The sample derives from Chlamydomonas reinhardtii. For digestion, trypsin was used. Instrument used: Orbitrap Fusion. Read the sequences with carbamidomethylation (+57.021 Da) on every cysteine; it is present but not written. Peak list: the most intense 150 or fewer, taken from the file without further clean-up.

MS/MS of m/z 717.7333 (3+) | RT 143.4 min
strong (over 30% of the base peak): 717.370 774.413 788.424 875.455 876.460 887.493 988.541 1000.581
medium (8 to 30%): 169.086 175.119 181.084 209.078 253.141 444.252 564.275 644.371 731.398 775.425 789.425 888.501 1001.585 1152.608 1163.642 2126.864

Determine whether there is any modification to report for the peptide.
No, nothing to report.

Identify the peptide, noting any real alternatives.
{"THPDLPIILYISGSGGLLER": "99%"}

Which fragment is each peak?
175.12,y1
444.25,b8++
564.28,b5
644.37,y6
731.40,y7
774.41,b7
788.42,y8
789.43,y8 isotope
875.46,y9
876.46,y9 isotope
887.49,b8
888.50,b8 isotope
988.54,y10
1000.58,b9
1001.59,b9 isotope
1163.64,b10